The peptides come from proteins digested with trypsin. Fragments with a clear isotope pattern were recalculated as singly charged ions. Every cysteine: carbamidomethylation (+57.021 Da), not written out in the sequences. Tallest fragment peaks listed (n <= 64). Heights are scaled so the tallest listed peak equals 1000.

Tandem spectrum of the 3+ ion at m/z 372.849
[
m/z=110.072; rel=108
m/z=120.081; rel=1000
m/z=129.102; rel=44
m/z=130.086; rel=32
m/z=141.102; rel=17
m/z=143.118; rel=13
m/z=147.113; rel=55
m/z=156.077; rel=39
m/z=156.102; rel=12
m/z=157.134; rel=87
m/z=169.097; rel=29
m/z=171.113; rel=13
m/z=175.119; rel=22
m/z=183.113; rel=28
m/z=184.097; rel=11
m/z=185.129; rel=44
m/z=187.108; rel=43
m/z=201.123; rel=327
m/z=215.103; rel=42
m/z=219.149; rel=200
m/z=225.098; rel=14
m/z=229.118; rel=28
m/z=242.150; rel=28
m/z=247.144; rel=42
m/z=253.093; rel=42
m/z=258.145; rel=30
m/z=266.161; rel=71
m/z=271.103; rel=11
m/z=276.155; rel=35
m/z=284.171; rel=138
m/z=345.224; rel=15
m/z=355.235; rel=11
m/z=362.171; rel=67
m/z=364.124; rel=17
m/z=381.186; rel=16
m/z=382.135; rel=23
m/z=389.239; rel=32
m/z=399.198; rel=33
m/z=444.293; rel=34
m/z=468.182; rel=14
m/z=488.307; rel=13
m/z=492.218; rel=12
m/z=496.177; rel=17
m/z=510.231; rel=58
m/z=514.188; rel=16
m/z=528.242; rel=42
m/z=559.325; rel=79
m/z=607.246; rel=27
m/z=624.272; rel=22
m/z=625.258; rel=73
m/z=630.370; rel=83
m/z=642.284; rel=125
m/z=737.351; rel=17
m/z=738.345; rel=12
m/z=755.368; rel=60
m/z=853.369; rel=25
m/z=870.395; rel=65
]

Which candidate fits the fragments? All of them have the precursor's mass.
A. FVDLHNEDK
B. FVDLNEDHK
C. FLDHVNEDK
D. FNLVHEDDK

Option B.

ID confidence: secure, 99%
Peak assignments: 110.072 = imm. H, 120.081 = imm. F, 129.102 = y1-H2O, 130.086 = y1-NH3, 147.113 = y1, 187.108 = VD-CO internal, 201.123 = DL-CO internal, 215.103 = VD internal, 219.149 = a2, 225.098 = DH-CO internal, 229.118 = DL internal, 247.144 = b2, 253.093 = DH internal, 266.161 = y2-H2O, 284.171 = y2, 362.171 = b3, 364.124 = EDH-H2O internal, 381.186 = y3-H2O, 382.135 = EDH internal, 399.198 = y3, 496.177 = NEDH internal, 510.231 = y4-H2O, 528.242 = y4, 624.272 = y5-H2O, 625.258 = y5-NH3, 642.284 = y5, 737.351 = y6-H2O, 738.345 = y6-NH3, 755.368 = y6, 853.369 = y7-NH3, 870.395 = y7